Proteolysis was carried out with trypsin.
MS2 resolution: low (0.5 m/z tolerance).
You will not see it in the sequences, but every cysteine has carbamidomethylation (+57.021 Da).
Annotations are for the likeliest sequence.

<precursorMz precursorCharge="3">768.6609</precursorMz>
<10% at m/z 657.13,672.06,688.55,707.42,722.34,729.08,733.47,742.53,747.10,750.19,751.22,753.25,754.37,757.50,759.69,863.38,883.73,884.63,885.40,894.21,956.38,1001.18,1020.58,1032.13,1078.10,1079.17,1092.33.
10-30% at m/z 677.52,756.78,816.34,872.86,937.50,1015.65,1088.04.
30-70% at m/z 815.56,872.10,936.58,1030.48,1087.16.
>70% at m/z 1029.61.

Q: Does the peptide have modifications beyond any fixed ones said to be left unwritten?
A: No, none.

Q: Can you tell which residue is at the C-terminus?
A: Lysine, K.

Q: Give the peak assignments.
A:
722.34 → y5
956.38 → y7 +SF
815.56 → y13²⁺
872.10 → y14²⁺ +L
936.58 → y15²⁺ +E
1001.18 → y16²⁺ +E
1029.61 → y17²⁺ +G
1087.16 → y18²⁺ +D
657.13 → b6-H2O

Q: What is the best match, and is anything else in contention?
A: MDGEELSAEEEKSFWEEMK (confidence 99%)

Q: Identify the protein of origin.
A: Uncharacterized protein (A0A8W8KNG1), residues 92 to 110; number of other genes with the same peptide: 4.

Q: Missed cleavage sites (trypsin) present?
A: After K12; 1 in total.

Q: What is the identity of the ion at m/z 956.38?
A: The ion at m/z 956.38 is y7, corresponding to the last 7 residues (SFWEEMK), charge 1+.